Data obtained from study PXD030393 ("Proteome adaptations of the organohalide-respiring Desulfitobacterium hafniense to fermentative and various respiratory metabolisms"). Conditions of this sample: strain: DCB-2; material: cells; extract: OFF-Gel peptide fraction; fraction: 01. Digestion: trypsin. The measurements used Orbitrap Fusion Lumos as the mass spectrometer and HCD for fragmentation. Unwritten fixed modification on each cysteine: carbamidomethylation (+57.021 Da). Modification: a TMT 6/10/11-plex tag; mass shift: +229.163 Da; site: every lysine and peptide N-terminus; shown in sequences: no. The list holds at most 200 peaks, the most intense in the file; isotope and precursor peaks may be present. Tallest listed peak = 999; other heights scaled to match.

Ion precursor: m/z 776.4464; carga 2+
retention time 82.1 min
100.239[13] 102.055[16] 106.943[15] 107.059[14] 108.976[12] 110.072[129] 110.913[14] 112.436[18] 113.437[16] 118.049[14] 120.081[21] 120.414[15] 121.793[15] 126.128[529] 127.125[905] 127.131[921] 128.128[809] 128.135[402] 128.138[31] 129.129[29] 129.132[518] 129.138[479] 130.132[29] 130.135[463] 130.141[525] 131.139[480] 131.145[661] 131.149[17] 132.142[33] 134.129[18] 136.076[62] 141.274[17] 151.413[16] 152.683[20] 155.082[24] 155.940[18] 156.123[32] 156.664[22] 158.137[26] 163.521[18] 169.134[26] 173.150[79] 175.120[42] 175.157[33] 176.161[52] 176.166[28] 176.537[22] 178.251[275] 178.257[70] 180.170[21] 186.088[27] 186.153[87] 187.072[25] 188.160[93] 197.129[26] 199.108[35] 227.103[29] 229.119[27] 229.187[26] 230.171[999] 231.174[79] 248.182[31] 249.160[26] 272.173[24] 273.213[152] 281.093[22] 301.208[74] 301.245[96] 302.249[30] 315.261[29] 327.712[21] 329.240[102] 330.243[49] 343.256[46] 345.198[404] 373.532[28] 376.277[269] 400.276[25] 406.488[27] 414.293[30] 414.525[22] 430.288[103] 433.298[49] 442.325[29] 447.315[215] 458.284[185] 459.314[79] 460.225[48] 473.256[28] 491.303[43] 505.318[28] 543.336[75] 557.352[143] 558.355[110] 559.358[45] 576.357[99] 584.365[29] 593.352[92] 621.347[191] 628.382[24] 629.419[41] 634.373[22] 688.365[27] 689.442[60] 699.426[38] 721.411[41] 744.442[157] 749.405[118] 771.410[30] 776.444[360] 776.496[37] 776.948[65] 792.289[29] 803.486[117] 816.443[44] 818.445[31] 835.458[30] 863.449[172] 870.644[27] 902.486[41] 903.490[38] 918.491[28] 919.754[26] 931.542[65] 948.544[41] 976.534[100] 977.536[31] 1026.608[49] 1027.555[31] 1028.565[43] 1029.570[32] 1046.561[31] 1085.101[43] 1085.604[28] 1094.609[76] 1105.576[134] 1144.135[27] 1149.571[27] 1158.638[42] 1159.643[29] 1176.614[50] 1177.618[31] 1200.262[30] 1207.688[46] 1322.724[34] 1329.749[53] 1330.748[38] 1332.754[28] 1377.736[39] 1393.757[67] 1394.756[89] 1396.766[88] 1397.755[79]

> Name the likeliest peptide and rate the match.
{"DLYQNLEAK": 0.99}

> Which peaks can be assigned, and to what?
- y1, 376.277
- y2, 447.315
- y3, 576.357
- y4, 689.442
- y5, 803.486
- y6, 931.542
- y7, 1094.609
- y8, 1207.688
- b1, 345.198
- b2, 458.284
- b3, 621.347
- b4, 749.405
- b5, 863.449
- b6, 976.534
- b7, 1105.576
- b8, 1176.614
- a2, 430.288
- a3, 593.352
- a4, 721.411
- a5, 835.458
- a6, 948.544
- p²⁺, 776.444
- Imm-E, 102.055
- Imm-Y, 136.076
- intact tag, 230.171
- reporter ion, 126.128
- reporter ion, 127.125
- reporter ion, 127.131
- reporter ion, 128.128
- reporter ion, 128.135
- reporter ion, 128.138
- reporter ion, 129.129
- reporter ion, 129.132
- reporter ion, 129.138
- reporter ion, 130.132
- reporter ion, 130.135
- reporter ion, 130.141
- reporter ion, 131.139
- reporter ion, 131.145
- reporter ion, 131.149
- reporter ion 13C, 132.142
- intact tag 13C, 231.174
- p²⁺ 13C, 776.948
- b6 13C, 977.536
- b8 13C, 1177.618